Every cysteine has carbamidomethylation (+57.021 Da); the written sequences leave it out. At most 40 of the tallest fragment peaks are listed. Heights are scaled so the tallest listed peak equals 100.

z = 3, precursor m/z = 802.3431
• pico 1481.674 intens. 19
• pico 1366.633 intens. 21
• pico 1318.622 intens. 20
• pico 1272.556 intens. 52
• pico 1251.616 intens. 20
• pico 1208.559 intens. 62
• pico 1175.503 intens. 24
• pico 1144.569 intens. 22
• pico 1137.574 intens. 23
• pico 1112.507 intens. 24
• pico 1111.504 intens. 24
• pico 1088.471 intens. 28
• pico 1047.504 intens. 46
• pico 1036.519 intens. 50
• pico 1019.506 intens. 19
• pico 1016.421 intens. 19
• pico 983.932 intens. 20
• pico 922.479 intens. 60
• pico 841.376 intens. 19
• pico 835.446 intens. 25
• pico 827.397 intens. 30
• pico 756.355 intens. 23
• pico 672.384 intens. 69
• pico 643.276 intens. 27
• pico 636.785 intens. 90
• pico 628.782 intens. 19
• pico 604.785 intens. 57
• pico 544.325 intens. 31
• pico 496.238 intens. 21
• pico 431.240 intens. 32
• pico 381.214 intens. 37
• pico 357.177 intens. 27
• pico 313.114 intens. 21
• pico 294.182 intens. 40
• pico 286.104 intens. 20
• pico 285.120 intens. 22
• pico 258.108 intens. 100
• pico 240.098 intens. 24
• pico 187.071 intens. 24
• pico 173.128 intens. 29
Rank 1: SSTVM[Oxidation]SDAEDDNTNSYGALHFK [99%]
Mods: oxidation on M5
Formula: C99H149N27O41S
Monoisotopic mass: 2404.0125 Da
Bonds covered: 12 of 21
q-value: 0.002
Termini: one end was not made by the enzyme
Explained peaks:
| m/z | ion |
|---|---|
| 187.071 | internal-DA |
| 258.108 | b3-H2O |
| 294.182 | y2 |
| 357.177 | b4-H2O |
| 431.240 | y3 |
| 544.325 | y4 |
| 672.384 | y6 |
| 835.446 | y7 |
| 841.376 | y15²⁺ |
| 922.479 | y8 |
| 1019.506 | y9-NH3 |
| 1036.519 | y9 |
| 1137.574 | y10 |
| 1251.616 | y11 |
| 1366.633 | y12 |
| 1481.674 | y13 |

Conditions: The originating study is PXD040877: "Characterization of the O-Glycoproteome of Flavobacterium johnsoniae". Organism(s): Flavobacterium johnsoniae UW101. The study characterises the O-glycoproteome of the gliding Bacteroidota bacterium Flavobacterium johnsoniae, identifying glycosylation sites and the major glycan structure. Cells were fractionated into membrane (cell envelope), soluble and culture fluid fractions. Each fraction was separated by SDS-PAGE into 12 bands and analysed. Sample details: strain: UW101; extract: SDS-PAGE gel bands, trypsin digest. Proteolysis was carried out with trypsin. Mass spectrometer used: Orbitrap Fusion Lumos.